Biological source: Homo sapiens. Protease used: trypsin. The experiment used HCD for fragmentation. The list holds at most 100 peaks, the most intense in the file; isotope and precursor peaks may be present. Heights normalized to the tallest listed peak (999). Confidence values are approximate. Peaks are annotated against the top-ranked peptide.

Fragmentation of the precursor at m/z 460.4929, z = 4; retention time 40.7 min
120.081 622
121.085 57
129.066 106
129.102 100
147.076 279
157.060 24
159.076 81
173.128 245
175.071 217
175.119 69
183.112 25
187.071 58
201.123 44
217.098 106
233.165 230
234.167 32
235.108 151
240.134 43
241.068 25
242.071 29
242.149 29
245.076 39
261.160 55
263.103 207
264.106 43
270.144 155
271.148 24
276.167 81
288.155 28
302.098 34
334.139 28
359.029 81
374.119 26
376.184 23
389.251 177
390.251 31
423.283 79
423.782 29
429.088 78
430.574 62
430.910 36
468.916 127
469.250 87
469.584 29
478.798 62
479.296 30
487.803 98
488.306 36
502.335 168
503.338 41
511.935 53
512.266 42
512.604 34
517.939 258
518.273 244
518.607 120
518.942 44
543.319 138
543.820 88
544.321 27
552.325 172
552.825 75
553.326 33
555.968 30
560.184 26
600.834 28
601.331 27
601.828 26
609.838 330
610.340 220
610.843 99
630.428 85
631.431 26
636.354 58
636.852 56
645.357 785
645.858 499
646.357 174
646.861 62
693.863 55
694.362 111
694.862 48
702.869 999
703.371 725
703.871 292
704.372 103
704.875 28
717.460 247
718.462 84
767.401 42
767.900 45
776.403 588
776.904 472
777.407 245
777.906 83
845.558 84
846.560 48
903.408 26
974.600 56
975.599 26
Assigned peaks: 120.08 Imm-F, 121.09 Imm-F 13C, 147.08 a2, 157.06 b2-H2O, 159.08 int DA-CO, 173.13 int SI-CO, 175.07 b2, 175.12 y1, 183.11 int SI-H2O, 187.07 int DA, 201.12 int SI, 233.17 int IF-CO, 234.17 int IF-CO 13C, 235.11 int FD-CO, 245.08 int DE, 261.16 int IF, 263.10 int FD, 264.11 int FD 13C, 270.14 b3-H2O, 271.15 b3-H2O 13C, 276.17 y2, 288.16 b3, 302.10 int DAD, 334.14 int FDA, 374.12 int DEE, 376.18 int IFD, 389.25 y3, 390.25 y3 13C, 423.28 y7^2+, 423.78 y7^2+ 13C, 430.57 y11^3+, 430.91 y11^3+ 13C, 468.92 y12^3+, 469.25 y12^3+ 13C, 469.58 y12^3+ 13C2, 478.80 y8-H2O^2+, 479.30 y8-H2O^2+ 13C, 487.80 y8^2+, 488.31 y8^2+ 13C, 502.34 y4, 503.34 y4 13C, 517.94 y13^3+, 518.27 y13^3+ 13C, 518.61 y13^3+ 13C2, 518.94 y13^3+ 13C3, 543.32 y9-H2O^2+, 543.82 y9-H2O^2+ 13C, 544.32 y9-H2O^2+ 13C2, 552.33 y9^2+, 552.83 y9^2+ 13C, 553.33 y9^2+ 13C2, 600.83 y10-H2O^2+, 601.33 y10-H2O^2+ 13C, 601.83 y10-H2O^2+ 13C2, 609.84 y10^2+, 610.34 y10^2+ 13C, 610.84 y10^2+ 13C2, 630.43 y5, 631.43 y5 13C, 636.35 y11-H2O^2+, 636.85 y11-H2O^2+ 13C, 645.36 y11^2+, 645.86 y11^2+ 13C, 646.36 y11^2+ 13C2, 646.86 y11^2+ 13C3, 693.86 y12-H2O^2+, 694.36 y12-NH3^2+, 694.86 y12-NH3^2+ 13C, 702.87 y12^2+, 703.37 y12^2+ 13C, 703.87 y12^2+ 13C2, 704.37 y12^2+ 13C3, 717.46 y6, 718.46 y6 13C, 767.40 y13-H2O^2+, 767.90 y13-H2O^2+ 13C, 776.40 y13^2+, 776.90 y13^2+ 13C, 777.41 y13^2+ 13C2, 777.91 y13^2+ 13C3, 845.56 y7, 846.56 y7 13C, 974.60 y8, 975.60 y8 13C
Candidate peptides: {"SSIFDADEEKSKLLTR": 0.99}
Modified residues: none
Explained intensity: 93%
Cleavages seen: 14 of 15
From protein: ADP-ribosylation factor-binding protein GGA2 (GGA2, Q9UJY4)
Position in protein: 182-197